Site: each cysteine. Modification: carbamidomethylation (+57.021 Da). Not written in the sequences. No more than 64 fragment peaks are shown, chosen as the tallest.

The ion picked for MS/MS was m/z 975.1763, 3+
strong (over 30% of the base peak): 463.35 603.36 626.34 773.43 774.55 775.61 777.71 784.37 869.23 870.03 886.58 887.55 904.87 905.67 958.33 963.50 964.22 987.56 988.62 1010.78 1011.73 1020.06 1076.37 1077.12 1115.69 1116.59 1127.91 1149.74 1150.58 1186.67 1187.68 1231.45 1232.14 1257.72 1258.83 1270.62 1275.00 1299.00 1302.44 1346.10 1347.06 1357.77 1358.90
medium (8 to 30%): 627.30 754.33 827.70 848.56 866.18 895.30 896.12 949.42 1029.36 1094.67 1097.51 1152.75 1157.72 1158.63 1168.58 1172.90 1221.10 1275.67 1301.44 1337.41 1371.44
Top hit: IKYDVFEDFLSPVIAAQTLFYSAASK
Estimated confidence: 99%
Competing matches: none
Modifications: none; Share of listed intensity explained: 44%; Bonds covered: 13 of 25; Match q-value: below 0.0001; Observed mass: 2922.507 Da; Order not shown by the fragments: I1-F9, P12-V13, A23-K26
Peak assignments: y7 at 773.43, y6 at 626.34, y8 at 886.58, y7+i at 774.55, b19^2 at 1076.37, b22^2 at 1275.00, b21^2 at 1231.45, y10 at 1115.69, y15^2 at 784.37, b10 at 1270.62, b20^2 at 1149.74, y10+i at 1116.59, y12 at 1257.72, y9 at 987.56, y11 at 1186.67, b11 at 1357.77, y5 at 463.35, b13^2 at 777.71, b16^2 at 904.87, y10-H2O at 1097.51, b9 at 1157.72, b23-H2O^2 at 1301.44, y11-H2O at 1168.58, b16-H2O^2 at 896.12, y6+i at 627.30, y16^2 at 827.70, b9+i at 1158.63

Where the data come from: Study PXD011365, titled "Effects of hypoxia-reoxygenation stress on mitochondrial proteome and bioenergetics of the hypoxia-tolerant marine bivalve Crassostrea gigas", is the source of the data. The sample was sourced from Magallana gigas. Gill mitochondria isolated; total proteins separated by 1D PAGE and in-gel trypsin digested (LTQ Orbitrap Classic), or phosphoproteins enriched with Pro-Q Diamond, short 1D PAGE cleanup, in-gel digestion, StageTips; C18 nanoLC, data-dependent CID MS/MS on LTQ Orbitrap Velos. Sample conditions: material: gill mitochondria; extract: phosphoprotein-enriched mitochondrial proteins. The enzyme used for digestion was trypsin. Expect fragment mass errors of up to 0.5 m/z.